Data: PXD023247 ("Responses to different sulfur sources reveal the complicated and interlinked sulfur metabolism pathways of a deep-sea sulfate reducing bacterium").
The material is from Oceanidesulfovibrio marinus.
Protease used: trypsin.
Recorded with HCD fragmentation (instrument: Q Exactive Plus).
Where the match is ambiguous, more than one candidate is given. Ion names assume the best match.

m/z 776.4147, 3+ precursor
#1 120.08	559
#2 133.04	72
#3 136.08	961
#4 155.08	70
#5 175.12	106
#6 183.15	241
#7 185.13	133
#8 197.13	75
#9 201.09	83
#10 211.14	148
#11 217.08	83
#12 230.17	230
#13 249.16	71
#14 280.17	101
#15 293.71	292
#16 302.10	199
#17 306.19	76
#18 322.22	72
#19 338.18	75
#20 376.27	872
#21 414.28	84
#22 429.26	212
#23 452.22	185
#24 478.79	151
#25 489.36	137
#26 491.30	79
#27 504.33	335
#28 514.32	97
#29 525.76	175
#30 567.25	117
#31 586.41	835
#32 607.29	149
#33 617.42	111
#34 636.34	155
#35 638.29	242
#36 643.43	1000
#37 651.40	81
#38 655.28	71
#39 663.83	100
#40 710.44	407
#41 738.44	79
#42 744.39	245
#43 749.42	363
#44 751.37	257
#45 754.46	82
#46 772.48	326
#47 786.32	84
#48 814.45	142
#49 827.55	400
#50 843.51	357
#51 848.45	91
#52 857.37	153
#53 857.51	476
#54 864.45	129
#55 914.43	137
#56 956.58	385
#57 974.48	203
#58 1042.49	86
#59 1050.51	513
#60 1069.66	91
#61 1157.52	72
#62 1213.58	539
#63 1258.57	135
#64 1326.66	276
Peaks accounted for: 175.12: y1 +R | 338.18: y2 +Y | 452.22: y3 +N | 567.25: y4 +D | 638.29: y5 +A | 751.37: y6 +L | 914.43: y7 +Y | 1042.49: y8 +Q | 1157.52: y9 +D | 1258.57: y10 +T | 514.32: b3 +(+229.16)-VQG | 710.44: b5 +PV | 857.51: b6 +F | 956.58: b7 +V | 1069.66: b8 +L | 120.08: immonium F | 136.08: immonium Y | 230.17: intact tag
Sequence: (+229.16)-VQGPVFVLTDQYLADNYR
Match confidence: 0.99
Runners-up: none in contention
Modifications: a TMT 6/10/11-plex tag on the N-terminus
Chemical formula: C104[13C]4H164N25[15N]O31
Share of listed intensity explained: 31%
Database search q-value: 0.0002
Observed mass: 2326.222 Da
Stretches of unproven order: V1-G3, P4-V5
Likely interfering peptide: (+229.16)-GDLGLEC(+57.02)PLSEVPIIQK(+229.16) (3+), giving 376.27: y1 | 504.33: y2 | 617.42: y3 | 814.45: b6 | 827.55: y5 | 974.48: b7